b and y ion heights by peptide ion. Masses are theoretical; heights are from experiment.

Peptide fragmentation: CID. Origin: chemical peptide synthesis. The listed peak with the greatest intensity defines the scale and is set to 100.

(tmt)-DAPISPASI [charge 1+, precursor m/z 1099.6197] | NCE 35
345.197 21 b1
387.224 8 y4
416.234 34 b2
474.256 6 y5
513.287 19 b3
626.371 54 b4
684.393 19 y7
713.403 100 b5
755.430 22 y8
810.456 4 b6
881.493 36 b7
968.525 39 b8

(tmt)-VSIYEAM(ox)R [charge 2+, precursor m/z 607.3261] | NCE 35
175.119 4 y1
329.239 51 b1
393.191 34 y3
416.271 8 b2
522.234 4 y4
529.355 13 b3
685.297 7 y5
692.418 12 b4
798.381 4 y6
821.461 100 b5
885.413 29 y7
892.498 21 b6
1039.533 12 b7

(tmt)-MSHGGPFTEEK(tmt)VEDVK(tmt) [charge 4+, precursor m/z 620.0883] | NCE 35
293.154 10 b3 2+
321.665 14 b4 2+
350.176 37 b5 2+
360.210 1 y4 2+
361.211 5 b1
376.276 30 y1
398.702 10 b6 2+
435.599 2 y7 3+
448.243 11 b2
472.237 26 b7 2+
475.344 37 y2
478.613 2 y8 3+
512.296 3 y9 3+
522.760 12 b8 2+
553.957 86 b11 3+
561.319 2 y10 3+
585.302 42 b3
587.282 66 b9 2+
588.374 86 y6 2+
590.371 35 y3
593.670 49 y11 3+
612.677 4 y12 3+
629.994 29 b13 3+
631.684 5 y13 3+
642.323 16 b4
651.803 21 b10 2+
652.895 34 y7 2+
668.336 34 b14 3+
677.370 8 y14 3+
699.345 46 b5
701.359 24 b15 3+
706.381 3 y15 3+
717.416 63 y8 2+
719.414 40 y4
767.940 100 y9 2+
796.397 2 b6
818.482 20 y5
830.432 7 b11 2+
841.474 32 y10 2+
879.966 2 b12 2+
890.001 32 y11 2+
918.511 15 y12 2+
943.466 3 b7
944.487 2 b13 2+
947.022 12 y13 2+
1002.001 1 b14 2+